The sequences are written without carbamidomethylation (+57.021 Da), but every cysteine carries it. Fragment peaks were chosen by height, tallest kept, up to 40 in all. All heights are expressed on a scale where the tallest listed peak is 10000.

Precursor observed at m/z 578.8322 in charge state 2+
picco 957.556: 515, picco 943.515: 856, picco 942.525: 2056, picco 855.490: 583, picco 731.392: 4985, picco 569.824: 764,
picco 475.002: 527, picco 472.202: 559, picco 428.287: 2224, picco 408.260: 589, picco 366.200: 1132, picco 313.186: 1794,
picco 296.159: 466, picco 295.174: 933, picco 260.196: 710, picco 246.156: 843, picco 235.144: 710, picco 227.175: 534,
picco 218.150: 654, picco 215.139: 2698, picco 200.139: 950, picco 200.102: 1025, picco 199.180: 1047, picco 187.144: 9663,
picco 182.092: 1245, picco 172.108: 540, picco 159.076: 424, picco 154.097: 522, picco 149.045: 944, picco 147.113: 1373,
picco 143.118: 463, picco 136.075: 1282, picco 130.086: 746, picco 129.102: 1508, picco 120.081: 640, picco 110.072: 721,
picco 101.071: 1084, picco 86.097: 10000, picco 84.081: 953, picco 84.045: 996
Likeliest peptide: QALLPASSEIK
Estimated confidence: 0.99
Elemental formula: C51H89N13O17 | Calculated monoisotopic mass: 1155.6499 Da | Backbone bonds with an ion: 5 of 10 | Protein: NADH dehydrogenase [ubiquinone] 1 alpha subcomplex subunit 7 (TRIADDRAFT_64063, B3S1S9) | Neutral mass: 1155.650 Da | Residues whose order the peaks leave open: Q1-A2, P5-E9
Annotation:
84.045: immonium E-H2O
84.081: immonium K-NH3
86.097: immonium L/I
101.071: a1
129.102: y1-H2O
130.086: y1-NH3
147.113: y1
159.076: int AS
172.108: a2
182.092: b2-H2O
199.180: int LL-CO
200.102: b2
227.175: int LL
260.196: y2
295.174: b3-H2O
296.159: b3-NH3
313.186: b3
366.200: y7++
408.260: b4-H2O
472.202: int PASSE
569.824: parent-H2O++
731.392: y7
957.556: y9

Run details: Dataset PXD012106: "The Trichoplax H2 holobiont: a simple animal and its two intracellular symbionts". The biological source of the sample is Trichoplax sp. H2. Sample details: material: whole animals. Proteins were proteolysed with trypsin. Instrument = Q Exactive; fragmentation = HCD.